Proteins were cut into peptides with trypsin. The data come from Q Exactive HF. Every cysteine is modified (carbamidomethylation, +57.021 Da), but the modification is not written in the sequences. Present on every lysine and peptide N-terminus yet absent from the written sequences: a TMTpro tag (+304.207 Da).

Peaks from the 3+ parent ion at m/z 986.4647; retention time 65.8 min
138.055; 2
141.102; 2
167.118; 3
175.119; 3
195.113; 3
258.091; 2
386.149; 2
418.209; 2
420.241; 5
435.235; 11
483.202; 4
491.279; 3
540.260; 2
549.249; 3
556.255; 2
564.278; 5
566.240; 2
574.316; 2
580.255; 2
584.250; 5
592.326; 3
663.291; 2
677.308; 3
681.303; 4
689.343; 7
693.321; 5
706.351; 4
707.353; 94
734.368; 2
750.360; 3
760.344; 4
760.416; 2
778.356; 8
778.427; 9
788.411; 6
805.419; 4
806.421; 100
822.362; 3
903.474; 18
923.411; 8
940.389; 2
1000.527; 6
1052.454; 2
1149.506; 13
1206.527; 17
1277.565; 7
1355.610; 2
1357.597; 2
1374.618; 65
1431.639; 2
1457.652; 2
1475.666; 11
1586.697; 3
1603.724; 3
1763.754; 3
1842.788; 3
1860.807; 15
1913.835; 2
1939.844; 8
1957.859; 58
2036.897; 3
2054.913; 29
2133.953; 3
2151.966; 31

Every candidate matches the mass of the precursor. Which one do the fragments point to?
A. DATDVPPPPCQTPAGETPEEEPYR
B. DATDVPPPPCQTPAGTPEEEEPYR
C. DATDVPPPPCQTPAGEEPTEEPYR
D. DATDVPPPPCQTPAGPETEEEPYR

D fits best.

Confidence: near certain, 99%
Ions assigned: 806.421 [b5], 707.353 [b4], 1374.618 [y12], 1957.859 [y17], 2151.966 [y19], 2054.913 [y18], 903.474 [b6], 1206.527 [y10], 1860.807 [y16], 1149.506 [y9], 1475.666 [y13], 435.235 [y3], 778.427 [a5], 923.411 [y7], 1939.844 [y17-H2O], 1277.565 [y11], 689.343 [b4-H2O], 788.411 [b5-H2O], 1000.527 [b7], 693.321 [y5], 584.250 [internal PPCQT], 564.278 [y4], 420.241 [b1], 483.202 [internal PPCQ], 681.303 [internal PPPCQT], 491.279 [b2], 677.308 [internal PPPPCQ], 2036.897 [y18-H2O], 592.326 [b3], 2133.953 [y19-H2O], 195.113 [internal PP], 1763.754 [y15], 822.362 [y6], 1603.724 [y14], 1586.697 [y14-NH3], 549.249 [internal PPPPC], 1842.788 [y16-H2O], 175.119 [y1], 167.118 [internal PP-CO], 574.316 [b3-H2O], 580.255 [internal PPPCQ], 418.209 [y3-NH3], 1357.597 [y12-NH3], 258.091 [internal PC], 386.149 [internal PCQ], 1052.454 [y8], 1457.652 [y13-H2O]